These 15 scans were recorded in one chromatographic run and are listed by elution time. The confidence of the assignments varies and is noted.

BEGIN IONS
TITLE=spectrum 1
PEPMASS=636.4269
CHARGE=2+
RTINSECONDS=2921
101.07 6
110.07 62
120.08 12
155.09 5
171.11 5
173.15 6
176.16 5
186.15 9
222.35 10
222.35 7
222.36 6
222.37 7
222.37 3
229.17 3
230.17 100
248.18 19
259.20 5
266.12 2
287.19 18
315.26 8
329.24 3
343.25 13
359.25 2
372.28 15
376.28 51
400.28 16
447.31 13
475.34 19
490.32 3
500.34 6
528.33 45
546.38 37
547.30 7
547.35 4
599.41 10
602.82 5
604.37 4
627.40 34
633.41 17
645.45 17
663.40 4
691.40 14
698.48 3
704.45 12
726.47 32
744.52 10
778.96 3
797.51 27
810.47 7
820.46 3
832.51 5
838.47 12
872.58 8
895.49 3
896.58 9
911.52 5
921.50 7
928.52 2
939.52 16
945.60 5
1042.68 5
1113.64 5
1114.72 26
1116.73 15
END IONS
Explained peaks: 376.28 is y1 +K(tmt), 475.34 is y2 +V, 546.38 is y3 +A, 645.45 is y4 +V, 744.52 is y5 +V, 872.58 is y6 +Q, 287.19 is b1 +(tmt)-G, 400.28 is b2 +L, 528.33 is b3 +Q, 627.40 is b4 +V, 726.47 is b5 +V, 797.51 is b6 +A, 896.58 is b7 +V, 359.25 is y1-NH3, 259.20 is a1, 372.28 is a2, 500.34 is a3, 599.41 is a4, 698.48 is a5, 171.11 is int VA, 101.07 is imm Q, 230.17 is cleaved tag
Peptide candidates:
  (tmt)-GLQVVAVK(tmt) (confidence 0.99)
Modifications: a TMT 6/10/11-plex tag on the N-terminus and a TMT 6/10/11-plex tag on K8
Error: +1.1 ppm
Observed mass: 1270.839 Da
Termini: one end was not made by the enzyme

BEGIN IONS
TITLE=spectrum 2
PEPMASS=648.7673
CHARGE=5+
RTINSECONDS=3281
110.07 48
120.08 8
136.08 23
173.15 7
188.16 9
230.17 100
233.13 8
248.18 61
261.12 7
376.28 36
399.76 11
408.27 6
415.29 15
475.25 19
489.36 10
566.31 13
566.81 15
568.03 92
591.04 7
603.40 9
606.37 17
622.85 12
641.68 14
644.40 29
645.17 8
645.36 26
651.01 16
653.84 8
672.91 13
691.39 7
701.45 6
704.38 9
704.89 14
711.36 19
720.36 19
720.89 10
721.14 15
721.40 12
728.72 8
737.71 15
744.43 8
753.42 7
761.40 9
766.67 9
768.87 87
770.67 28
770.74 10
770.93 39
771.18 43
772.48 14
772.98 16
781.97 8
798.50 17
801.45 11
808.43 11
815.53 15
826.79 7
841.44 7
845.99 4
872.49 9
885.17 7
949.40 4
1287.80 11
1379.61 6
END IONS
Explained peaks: 376.28 is y1 +K(tmt), 815.53 is y5, 408.27 is y5^2, 1287.80 is y9, 644.40 is y9^2, 568.03 is y11^3 +GK(tmt), 606.37 is y12^3 +N(deam), 475.25 is b2 +(tmt)-MN, 645.36 is b4 +LG, 744.43 is b5 +V, 801.45 is b6 +G, 872.49 is b7 +A, 653.84 is b10^2 +YRD, 711.36 is b11^2 +D, 768.87 is b12^2 +N(deam), 651.01 is b14^3 +GK(tmt), 737.71 is b16^3 +PY, 770.74 is b17^3 +V, 808.43 is b18^3 +L, 701.45 is y4-NH3, 798.50 is y5-NH3, 399.76 is y5-NH3^2, 233.13 is int PY-CO, 261.12 is int PY, 415.29 is int GK(tmt), 136.08 is imm Y, 230.17 is cleaved tag
Peptide candidates:
  (tmt)-MNLGVGAYRDDN(deam)GK(tmt)PYVLPSVRK(tmt) with an M+2 precursor (confidence 0.90)
Modifications: a TMT 6/10/11-plex tag on the N-terminus, deamidation on N12, a TMT 6/10/11-plex tag on K14 and a TMT 6/10/11-plex tag on K23
Observed mass: 3238.800 Da (M+2 peak)

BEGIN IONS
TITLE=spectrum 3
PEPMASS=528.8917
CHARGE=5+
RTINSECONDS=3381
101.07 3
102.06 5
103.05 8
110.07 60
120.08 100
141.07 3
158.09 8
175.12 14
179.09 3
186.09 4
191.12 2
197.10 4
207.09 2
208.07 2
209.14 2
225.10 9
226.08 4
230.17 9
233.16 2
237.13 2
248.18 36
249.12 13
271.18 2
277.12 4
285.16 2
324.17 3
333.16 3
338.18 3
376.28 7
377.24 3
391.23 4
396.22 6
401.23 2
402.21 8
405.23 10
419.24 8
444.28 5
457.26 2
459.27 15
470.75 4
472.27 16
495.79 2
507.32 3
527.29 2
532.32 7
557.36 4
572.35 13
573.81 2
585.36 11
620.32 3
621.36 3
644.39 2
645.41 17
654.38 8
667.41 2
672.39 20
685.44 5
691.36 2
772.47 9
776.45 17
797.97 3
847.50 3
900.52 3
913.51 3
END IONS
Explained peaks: 175.12 is y1 +R, 459.27 is y4 +GNI, 572.35 is y5 +L, 685.44 is y6 +L, 772.47 is y7 +S, 900.52 is y8 +Q, 377.24 is b1 +(tmt)-F, 620.32 is b3 +EN, 691.36 is b4 +A, 158.09 is y1-NH3, 271.18 is y2-NH3, 197.10 is int SH-CO, 207.09 is int SH-H2O, 209.14 is int HV-CO, 225.10 is int SH, 237.13 is int HV, 285.16 is int LGN, 324.17 is int SHV, 333.16 is int NAF, 338.18 is int LSH, 101.07 is imm Q, 102.06 is imm E, 110.07 is imm H, 120.08 is imm F, 230.17 is cleaved tag
Peptide candidates:
  (tmt)-FENAFLSHVISQHQSLLGNIR with an M+1 precursor (confidence 0.90)
Modifications: a TMT 6/10/11-plex tag on the N-terminus
Observed mass: 2639.422 Da (M+1 peak)

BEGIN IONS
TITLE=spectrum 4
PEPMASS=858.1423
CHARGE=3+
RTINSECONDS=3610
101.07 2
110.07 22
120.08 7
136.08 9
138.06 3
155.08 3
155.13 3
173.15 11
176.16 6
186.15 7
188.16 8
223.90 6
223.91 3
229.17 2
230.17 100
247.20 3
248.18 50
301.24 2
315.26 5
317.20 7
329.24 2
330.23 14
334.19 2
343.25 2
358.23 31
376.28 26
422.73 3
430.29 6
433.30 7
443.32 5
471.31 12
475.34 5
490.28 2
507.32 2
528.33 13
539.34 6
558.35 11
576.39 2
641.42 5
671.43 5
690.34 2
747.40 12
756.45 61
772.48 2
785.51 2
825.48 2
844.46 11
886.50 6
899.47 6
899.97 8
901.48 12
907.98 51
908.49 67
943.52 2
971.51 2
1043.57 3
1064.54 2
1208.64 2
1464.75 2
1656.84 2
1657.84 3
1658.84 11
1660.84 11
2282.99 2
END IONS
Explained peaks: 376.28 is y1 +K(tmt), 433.30 is y2 +G, 747.40 is y5 +PGC(cam), 844.46 is y6 +P, 422.73 is y6^2, 901.48 is y7 +G, 1064.54 is y8 +Y, 1464.75 is y12, 907.98 is y15^2 +PPR, 358.23 is b1 +(tmt)-Q, 471.31 is b2 +I, 528.33 is b3 +G, 641.42 is b4 +I, 756.45 is b5 +D, 899.47 is y15-NH3^2, 330.23 is a1, 443.32 is a2, 101.07 is imm Q, 136.08 is imm Y, 230.17 is cleaved tag, 899.97 is y15-NH3^2+i, 908.49 is y15^2+i
Peptide candidates:
  (tmt)-QIGIDPPRGVLMYGPPGC(cam)GK(tmt) with an M+2 precursor (confidence 0.99)
Modifications: a TMT 6/10/11-plex tag on the N-terminus, carbamidomethylation on C18 and a TMT 6/10/11-plex tag on K20
Observed mass: 2571.405 Da (M+2 peak)

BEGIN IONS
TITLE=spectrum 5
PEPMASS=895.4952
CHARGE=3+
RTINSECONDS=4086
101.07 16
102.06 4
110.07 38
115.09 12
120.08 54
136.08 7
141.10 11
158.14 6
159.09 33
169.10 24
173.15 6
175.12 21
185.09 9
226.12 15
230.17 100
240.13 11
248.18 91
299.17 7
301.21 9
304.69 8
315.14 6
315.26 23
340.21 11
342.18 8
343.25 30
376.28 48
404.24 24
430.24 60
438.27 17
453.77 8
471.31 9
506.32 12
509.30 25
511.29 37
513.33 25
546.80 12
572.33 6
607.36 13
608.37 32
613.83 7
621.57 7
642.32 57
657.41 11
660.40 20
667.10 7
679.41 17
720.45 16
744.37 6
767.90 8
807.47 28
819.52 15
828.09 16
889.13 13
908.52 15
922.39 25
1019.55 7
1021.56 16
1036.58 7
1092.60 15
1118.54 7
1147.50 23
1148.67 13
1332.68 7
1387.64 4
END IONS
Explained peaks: 376.28 is y1 +K(tmt), 513.33 is y2 +H, 660.40 is y3 +F, 908.52 is y5 +TF, 1036.58 is y6 +Q, 301.21 is b1 +(tmt)-A, 438.27 is b2 +H, 509.30 is b3 +A, 608.37 is b4 +V, 304.69 is b4^2, 679.41 is b5 +A, 340.21 is b5^2, 807.47 is b6 +Q, 404.24 is b6^2, 453.77 is b7^2 +V, 1021.56 is b8 +D, 511.29 is b8^2, 1092.60 is b9 +A, 546.80 is b9^2, 767.90 is b12^2 +WQQ, 1019.55 is y6-NH3, 299.17 is int VAQ, 315.14 is int WQ, 101.07 is imm Q, 110.07 is imm H, 120.08 is imm F, 159.09 is imm W, 230.17 is cleaved tag
Peptide candidates:
  (tmt)-AHAVAQVDAWQQLQTFFHK(tmt) with an M+1 precursor (confidence 0.99)
Modifications: a TMT 6/10/11-plex tag on the N-terminus and a TMT 6/10/11-plex tag on K19
Observed mass: 2683.464 Da (M+1 peak)

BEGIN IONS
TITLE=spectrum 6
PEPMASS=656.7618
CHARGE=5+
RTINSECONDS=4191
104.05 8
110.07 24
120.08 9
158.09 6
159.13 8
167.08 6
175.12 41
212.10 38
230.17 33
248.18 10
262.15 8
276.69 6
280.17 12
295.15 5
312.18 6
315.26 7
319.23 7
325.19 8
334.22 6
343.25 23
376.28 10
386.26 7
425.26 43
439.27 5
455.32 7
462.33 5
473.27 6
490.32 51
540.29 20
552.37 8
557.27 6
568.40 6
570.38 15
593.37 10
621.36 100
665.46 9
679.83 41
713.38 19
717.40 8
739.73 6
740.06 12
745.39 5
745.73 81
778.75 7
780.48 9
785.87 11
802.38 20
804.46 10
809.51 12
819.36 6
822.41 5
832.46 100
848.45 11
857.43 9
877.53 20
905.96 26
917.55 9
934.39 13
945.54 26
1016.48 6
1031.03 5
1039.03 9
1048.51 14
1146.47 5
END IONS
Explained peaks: 175.12 is y1 +R, 312.18 is y2 +H, 425.26 is y3 +I, 540.29 is y4 +D, 802.38 is y6 +FD, 1016.48 is y8 +VD, 679.83 is y11^2 +GER, 785.87 is y13^2 +PD, 713.38 is y16^3 +PK(tmt)I, 745.73 is y17^3 +P, 778.75 is y18^3 +V, 343.25 is b1 +(tmt)-L, 490.32 is b2 +F, 621.36 is b3 +M, 832.46 is b5 +PN, 945.54 is b6 +L, 158.09 is y1-NH3, 295.15 is y2-NH3, 315.26 is a1, 462.33 is a2, 593.37 is a3, 804.46 is a5, 917.55 is a6, 212.10 is int PN, 325.19 is int PNL, 455.32 is int PK(tmt), 552.37 is int PPK(tmt), 568.40 is int PK(tmt)I, 665.46 is int PPK(tmt)I, 780.48 is int PK(tmt)IPD, 877.53 is int PPK(tmt)IPD, 104.05 is imm M, 110.07 is imm H, 120.08 is imm F, 230.17 is cleaved tag
Peptide candidates:
  (tmt)-LFMPNLVPPK(tmt)IPDGERVDFDDIHR with an M+1 precursor (confidence 0.99)
Modifications: a TMT 6/10/11-plex tag on the N-terminus and a TMT 6/10/11-plex tag on K10
Observed mass: 3278.773 Da (M+1 peak)

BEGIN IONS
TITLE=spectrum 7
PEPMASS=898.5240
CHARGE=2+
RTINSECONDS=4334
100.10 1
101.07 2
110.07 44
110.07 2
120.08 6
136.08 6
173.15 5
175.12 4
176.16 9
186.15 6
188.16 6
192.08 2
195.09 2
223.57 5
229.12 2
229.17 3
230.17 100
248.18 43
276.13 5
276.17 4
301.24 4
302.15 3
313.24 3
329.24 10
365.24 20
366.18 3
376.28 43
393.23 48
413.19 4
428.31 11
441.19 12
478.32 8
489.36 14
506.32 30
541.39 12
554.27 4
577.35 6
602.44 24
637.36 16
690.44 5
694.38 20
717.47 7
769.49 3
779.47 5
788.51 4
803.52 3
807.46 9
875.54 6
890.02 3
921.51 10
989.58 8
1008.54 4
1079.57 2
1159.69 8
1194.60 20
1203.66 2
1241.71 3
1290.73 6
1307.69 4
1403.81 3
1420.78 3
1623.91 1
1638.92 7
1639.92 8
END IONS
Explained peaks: 376.28 is y1 +K(tmt), 489.36 is y2 +L, 602.44 is y3 +L, 717.47 is y4 +D, 788.51 is y5 +A, 875.54 is y6 +S, 989.58 is y7 +N, 1159.69 is y9 +GL, 1290.73 is y10 +M, 1403.81 is y11 +L, 393.23 is b1 +(tmt)-Y, 506.32 is b2 +L, 637.36 is b3 +M, 694.38 is b4 +G, 807.46 is b5 +L, 921.51 is b6 +N, 1008.54 is b7 +S, 1079.57 is b8 +A, 1194.60 is b9 +D, 1307.69 is b10 +L, 1420.78 is b11 +L, 365.24 is a1, 478.32 is a2, 779.47 is a5, 890.02 is precursor-NH3^2, 229.12 is int DL, 302.15 is int LMG, 136.08 is imm Y, 230.17 is cleaved tag
Peptide candidates:
  (tmt)-YLMGLNSADLLK(tmt) (confidence 0.99)
Modifications: a TMT 6/10/11-plex tag on the N-terminus and a TMT 6/10/11-plex tag on K12
Error: +0.8 ppm
Observed mass: 1795.033 Da
Termini: one end was not made by the enzyme

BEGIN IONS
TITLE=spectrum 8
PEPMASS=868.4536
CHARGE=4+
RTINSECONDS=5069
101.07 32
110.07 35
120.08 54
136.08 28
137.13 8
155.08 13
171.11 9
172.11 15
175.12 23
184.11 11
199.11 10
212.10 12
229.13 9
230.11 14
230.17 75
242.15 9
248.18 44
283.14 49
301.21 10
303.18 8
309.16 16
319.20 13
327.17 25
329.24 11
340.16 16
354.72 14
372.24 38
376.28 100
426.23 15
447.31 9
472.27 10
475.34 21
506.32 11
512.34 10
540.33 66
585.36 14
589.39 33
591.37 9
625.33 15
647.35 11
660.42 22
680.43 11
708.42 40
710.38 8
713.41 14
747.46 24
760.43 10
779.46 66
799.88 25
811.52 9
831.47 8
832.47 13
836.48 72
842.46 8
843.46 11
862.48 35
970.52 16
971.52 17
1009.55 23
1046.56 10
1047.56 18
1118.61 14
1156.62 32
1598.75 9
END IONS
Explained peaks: 376.28 is y1 +K(tmt), 475.34 is y2 +V, 589.39 is y3 +N, 660.42 is y4 +A, 747.46 is y5 +S, 862.48 is y6 +D, 1009.55 is y7 +F, 1156.62 is y8 +F, 301.21 is b1 +(tmt)-A, 372.24 is b2 +A, 540.33 is b4 +PA, 708.42 is b6 +PA, 779.46 is b7 +A, 836.48 is b8 +G, 1118.61 is b11 +PGQ, 512.34 is a4, 680.43 is a6, 155.08 is int GP, 171.11 is int PT-CO, 199.11 is int PT, 212.10 is int GPG, 230.11 is int TQ, 283.14 is int PGQ, 309.16 is int PTQ-H2O, 327.17 is int PTQ, 340.16 is int GPGQ, 426.23 is int PTQV, 101.07 is imm Q, 120.08 is imm F, 230.17 is cleaved tag
Peptide candidates:
  (tmt)-AAPAPAAGPGQMSFTFASPTQVFFDSANVK(tmt) (confidence 0.99)
Modifications: a TMT 6/10/11-plex tag on the N-terminus and a TMT 6/10/11-plex tag on K30
Error: +3.1 ppm
Observed mass: 3469.785 Da
Termini: one end was not made by the enzyme

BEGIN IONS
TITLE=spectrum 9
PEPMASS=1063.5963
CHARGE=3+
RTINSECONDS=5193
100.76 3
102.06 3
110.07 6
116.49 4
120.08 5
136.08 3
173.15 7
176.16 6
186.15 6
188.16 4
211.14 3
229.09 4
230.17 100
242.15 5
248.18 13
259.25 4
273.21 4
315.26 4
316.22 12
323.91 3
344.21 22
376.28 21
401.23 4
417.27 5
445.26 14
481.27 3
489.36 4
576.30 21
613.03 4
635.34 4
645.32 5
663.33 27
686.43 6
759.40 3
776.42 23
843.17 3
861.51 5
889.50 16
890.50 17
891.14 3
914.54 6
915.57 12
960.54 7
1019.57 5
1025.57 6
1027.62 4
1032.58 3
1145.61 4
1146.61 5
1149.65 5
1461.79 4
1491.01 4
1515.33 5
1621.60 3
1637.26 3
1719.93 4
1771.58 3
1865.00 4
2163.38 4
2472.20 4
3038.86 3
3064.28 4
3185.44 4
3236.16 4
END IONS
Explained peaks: 489.36 is y2 +K(tmt)L, 915.57 is y6, 1149.65 is y20^2, 344.21 is b1 +(tmt)-N, 445.26 is b2 +T, 576.30 is b3 +M, 663.33 is b4 +S, 776.42 is b5 +L, 889.50 is b6 +L, 960.54 is b7 +A, 1146.61 is b9 +AN(deam), 645.32 is b4-H2O, 316.22 is a1, 417.27 is a2, 635.34 is a4, 861.51 is a6, 242.15 is int LAG, 102.06 is imm E, 230.17 is cleaved tag, 890.50 is b6+i
Peptide candidates:
  (tmt)-NTMSLLAAN(deam)NLLAGLRGEAMPSELK(tmt)L with an M+2 precursor (confidence 0.70)
  (tmt)-NTMSLLAANN(deam)LLAGLRGEAMPSELK(tmt)L with an M+2 precursor (confidence 0.15)
Observed mass: 3187.767 Da (M+2 peak)

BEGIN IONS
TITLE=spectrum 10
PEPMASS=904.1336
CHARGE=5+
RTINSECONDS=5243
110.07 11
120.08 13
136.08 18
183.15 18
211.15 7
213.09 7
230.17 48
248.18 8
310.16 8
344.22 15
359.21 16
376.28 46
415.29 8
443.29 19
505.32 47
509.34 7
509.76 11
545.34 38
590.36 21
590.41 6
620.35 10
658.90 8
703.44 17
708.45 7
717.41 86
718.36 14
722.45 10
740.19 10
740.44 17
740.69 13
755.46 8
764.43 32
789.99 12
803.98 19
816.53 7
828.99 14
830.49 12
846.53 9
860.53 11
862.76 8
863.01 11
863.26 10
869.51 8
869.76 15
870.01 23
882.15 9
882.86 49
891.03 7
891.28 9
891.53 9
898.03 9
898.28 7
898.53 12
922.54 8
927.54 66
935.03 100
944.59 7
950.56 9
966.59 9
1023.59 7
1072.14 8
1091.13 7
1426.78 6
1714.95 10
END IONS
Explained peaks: 376.28 is y1 +K(tmt), 505.32 is y2 +E, 620.35 is y3 +D, 717.41 is y4 +P, 359.21 is y4^2, 830.49 is y5 +L, 927.54 is y6 +P, 658.90 is y9^2 +IYI, 882.86 is y21^3, 344.22 is b1 +(tmt)-N, 443.29 is b2 +V, 590.36 is b3 +F, 703.44 is b4 +I, 816.53 is b5 +I, 944.59 is b7 +GA, 764.43 is b12^2, 935.03 is b15^2 +IID, 415.29 is a2, 183.15 is int IP-CO, 211.15 is int IP, 213.09 is int PD, 120.08 is imm F, 136.08 is imm Y, 230.17 is cleaved tag
Peptide candidates:
  (tmt)-NVFIIGATNRPDIIDPAILRPGRLDQLIYIPLPDEK(tmt) with an M+2 precursor (confidence 0.85)
Modifications: a TMT 6/10/11-plex tag on the N-terminus and a TMT 6/10/11-plex tag on K36
Observed mass: 4515.632 Da (M+2 peak)

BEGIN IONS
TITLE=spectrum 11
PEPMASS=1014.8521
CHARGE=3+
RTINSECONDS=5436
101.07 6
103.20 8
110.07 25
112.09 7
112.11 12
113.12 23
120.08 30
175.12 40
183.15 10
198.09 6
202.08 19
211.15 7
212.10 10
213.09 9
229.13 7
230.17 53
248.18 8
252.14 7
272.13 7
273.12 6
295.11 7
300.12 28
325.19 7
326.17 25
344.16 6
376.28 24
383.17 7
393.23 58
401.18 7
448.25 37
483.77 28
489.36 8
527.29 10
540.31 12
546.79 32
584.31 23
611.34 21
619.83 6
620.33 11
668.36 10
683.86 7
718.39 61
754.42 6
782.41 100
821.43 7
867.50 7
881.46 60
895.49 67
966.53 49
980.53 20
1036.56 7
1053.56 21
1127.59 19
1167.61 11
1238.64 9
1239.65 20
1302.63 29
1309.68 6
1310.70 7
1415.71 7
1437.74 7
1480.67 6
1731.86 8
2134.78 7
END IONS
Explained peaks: 175.12 is y1 +R, 1053.56 is y10, 527.29 is y10^2, 1167.61 is y12 +GG, 584.31 is y12^2, 1437.74 is y15 +GGR, 881.46 is y19^2, 546.79 is y11-H2O^2, 112.09 is imm R-NH3, 120.08 is imm F, 230.17 is cleaved tag
Peptide candidates:
  (tmt)-ADDAGAAGGPGGPGGPGLGGRGGFRGGFGSGLR with an M+1 precursor (confidence 0.40)
Observed mass: 3041.534 Da (M+1 peak)

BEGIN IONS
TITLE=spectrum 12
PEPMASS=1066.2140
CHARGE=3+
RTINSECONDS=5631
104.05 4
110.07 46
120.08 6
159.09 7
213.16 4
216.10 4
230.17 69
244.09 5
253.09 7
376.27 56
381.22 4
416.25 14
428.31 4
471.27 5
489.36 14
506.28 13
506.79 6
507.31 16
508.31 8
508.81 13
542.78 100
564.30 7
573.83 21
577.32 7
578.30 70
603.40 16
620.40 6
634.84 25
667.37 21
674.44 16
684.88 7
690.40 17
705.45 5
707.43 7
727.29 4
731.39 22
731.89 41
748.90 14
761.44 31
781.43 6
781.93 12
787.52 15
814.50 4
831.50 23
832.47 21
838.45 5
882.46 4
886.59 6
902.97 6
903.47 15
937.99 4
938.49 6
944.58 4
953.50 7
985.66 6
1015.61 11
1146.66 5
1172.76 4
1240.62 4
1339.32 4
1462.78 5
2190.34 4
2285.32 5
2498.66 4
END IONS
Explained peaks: 376.27 is y1 +K(tmt), 507.31 is y2 +M, 620.40 is y3 +L, 707.43 is y4 +S, 938.49 is y6 +AC(cam), 506.28 is b2 +(tmt)-FE, 577.32 is b3 +A, 690.40 is b4 +L, 761.44 is b5 +A, 832.47 is b6 +A, 542.78 is b8^2 +HD, 578.30 is b9^2 +A, 634.84 is b10^2 +L, 748.90 is b12^2 +VE, 213.16 is int LV, 216.10 is int NT, 253.09 is int HD, 104.05 is imm M, 110.07 is imm H, 120.08 is imm F, 230.17 is cleaved tag
Peptide candidates:
  (tmt)-FEALAAHDALVELSGAM(ox)NTAAC(cam)SLMK(tmt) with an M+1 precursor (confidence 0.95)
Modifications: a TMT 6/10/11-plex tag on the N-terminus, oxidation on M17, carbamidomethylation on C22 and a TMT 6/10/11-plex tag on K26
Observed mass: 3195.620 Da (M+1 peak)

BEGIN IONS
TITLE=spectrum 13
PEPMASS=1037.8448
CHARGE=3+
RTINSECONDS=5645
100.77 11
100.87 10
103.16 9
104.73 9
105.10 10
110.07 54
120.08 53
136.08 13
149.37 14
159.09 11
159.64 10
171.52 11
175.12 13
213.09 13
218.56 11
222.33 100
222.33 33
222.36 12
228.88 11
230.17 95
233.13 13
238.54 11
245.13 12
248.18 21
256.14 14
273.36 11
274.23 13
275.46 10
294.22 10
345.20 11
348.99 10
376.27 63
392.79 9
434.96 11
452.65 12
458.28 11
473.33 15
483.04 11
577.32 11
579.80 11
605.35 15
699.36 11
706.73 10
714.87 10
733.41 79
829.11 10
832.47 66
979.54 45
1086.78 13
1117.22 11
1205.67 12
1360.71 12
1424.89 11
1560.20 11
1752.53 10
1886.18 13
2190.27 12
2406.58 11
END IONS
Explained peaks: 175.12 is y1 +R, 345.20 is b1 +(tmt)-D, 458.28 is b2 +L, 605.35 is b3 +F, 733.41 is b4 +Q, 832.47 is b5 +V, 979.54 is b6 +F, 120.08 is imm F, 136.08 is imm Y, 159.09 is imm W, 230.17 is cleaved tag
Peptide candidates:
  (tmt)-DLFQVFPYIPWGPDVNNTVC(cam)TNER with an M+1 precursor (confidence 0.55)
  (tmt)-DLFQVFPYIPWGPDVNN(deam)TVC(cam)TNER (confidence 0.20)
  (tmt)-DLFQVFPYIPWGPDVN(deam)NTVC(cam)TNER (confidence 0.10)
The 1 Da shift has two readings: isotope or deamidation.
Observed mass: 3110.513 Da (M+1 peak)

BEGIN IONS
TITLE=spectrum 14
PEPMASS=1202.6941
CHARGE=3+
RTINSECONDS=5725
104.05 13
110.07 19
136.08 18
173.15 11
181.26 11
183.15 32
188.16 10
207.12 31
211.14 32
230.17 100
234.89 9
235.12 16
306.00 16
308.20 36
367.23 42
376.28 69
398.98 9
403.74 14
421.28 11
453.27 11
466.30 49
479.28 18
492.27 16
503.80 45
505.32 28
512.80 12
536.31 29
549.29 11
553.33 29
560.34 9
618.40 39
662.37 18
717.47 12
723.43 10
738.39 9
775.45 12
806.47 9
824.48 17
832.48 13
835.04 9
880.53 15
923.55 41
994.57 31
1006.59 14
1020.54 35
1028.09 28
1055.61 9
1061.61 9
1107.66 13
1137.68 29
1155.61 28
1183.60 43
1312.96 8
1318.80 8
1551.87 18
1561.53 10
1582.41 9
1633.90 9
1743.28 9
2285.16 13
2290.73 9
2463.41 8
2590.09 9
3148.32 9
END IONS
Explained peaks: 376.28 is y1 +K(tmt), 505.32 is y2 +E, 618.40 is y3 +I, 717.47 is y4 +V, 880.53 is y5 +Y, 994.57 is y6 +N, 1107.66 is y7 +I, 1633.90 is y13, 367.23 is b1 +(tmt)-H, 466.30 is b2 +V, 553.33 is b3 +S, 723.43 is b5 +LG, 824.48 is b6 +T, 923.55 is b7 +V, 512.80 is b8^2 +T, 1137.68 is b9 +L, 1551.87 is b12 +LWD, 806.47 is b6-H2O, 403.74 is b6-H2O^2, 453.27 is b7-H2O^2, 1006.59 is b8-H2O, 503.80 is b8-H2O^2, 560.34 is b9-H2O^2, 183.15 is int PL-CO, 211.14 is int PL, 308.20 is int PPL, 421.28 is int PPLI, 536.31 is int PPLID, 110.07 is imm H, 136.08 is imm Y, 230.17 is cleaved tag
Peptide candidates:
  (tmt)-HVSLGTVTLLWDPPLIDGGSPIINYVIEK(tmt) with an M+1 precursor (confidence 0.99)
Modifications: a TMT 6/10/11-plex tag on the N-terminus and a TMT 6/10/11-plex tag on K29
Observed mass: 3605.060 Da (M+1 peak)

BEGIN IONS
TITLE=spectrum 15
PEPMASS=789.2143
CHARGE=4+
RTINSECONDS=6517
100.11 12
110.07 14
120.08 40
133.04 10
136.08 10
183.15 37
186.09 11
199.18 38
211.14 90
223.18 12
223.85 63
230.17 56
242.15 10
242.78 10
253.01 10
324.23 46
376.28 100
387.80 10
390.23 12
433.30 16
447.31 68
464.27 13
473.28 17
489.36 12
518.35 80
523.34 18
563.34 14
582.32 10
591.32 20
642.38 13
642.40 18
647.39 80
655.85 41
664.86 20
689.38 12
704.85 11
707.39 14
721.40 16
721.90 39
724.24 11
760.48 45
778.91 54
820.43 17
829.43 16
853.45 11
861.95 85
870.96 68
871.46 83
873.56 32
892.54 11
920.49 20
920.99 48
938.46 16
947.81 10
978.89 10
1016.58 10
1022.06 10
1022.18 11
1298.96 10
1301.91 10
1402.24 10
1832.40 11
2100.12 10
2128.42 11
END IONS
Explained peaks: 376.28 is y1 +K(tmt), 447.31 is y2 +A, 518.35 is y3 +A, 647.39 is y4 +E, 760.48 is y5 +I, 873.56 is y6 +L, 642.40 is b4, 390.23 is b5^2 +H, 892.54 is b6 +I, 591.32 is b9^2 +SDS, 664.86 is b10^2 +F, 721.40 is b11^2 +L, 778.91 is b12^2 +D, 829.43 is b13^2 +T, 582.32 is b9-H2O^2, 655.85 is b10-H2O^2, 820.43 is b13-H2O^2, 870.96 is b14-H2O^2, 920.49 is b15-H2O^2, 183.15 is int PL-CO, 211.14 is int PL, 324.23 is int PLL, 110.07 is imm H, 120.08 is imm F, 230.17 is cleaved tag, 721.90 is b11^2+i, 871.46 is b14-H2O^2+i, 920.99 is b15-H2O^2+i
Peptide candidates:
  (tmt)-AIIDHISDSFLDTTVPLLVLIEAAK(tmt) with an M+1 precursor (confidence 0.99)
Modifications: a TMT 6/10/11-plex tag on the N-terminus and a TMT 6/10/11-plex tag on K25
Observed mass: 3152.828 Da (M+1 peak)

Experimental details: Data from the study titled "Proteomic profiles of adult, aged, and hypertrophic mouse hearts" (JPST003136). The sample was sourced from Mus musculus. The study examines how protein isoform usage in the mouse heart changes with age and with isoproterenol-induced pathological hypertrophy, compared with the fetal gene program. Adult and aged mice of both sexes received saline or isoproterenol by osmotic pump for 7 or 14 days. Left ventricle proteomes were multiplexed with TMT 10-plex. The sample: strain: C57BL/6J; material: heart left ventricle. The digesting enzyme was trypsin. The measurements used Q Exactive as the mass spectrometer and HCD for fragmentation.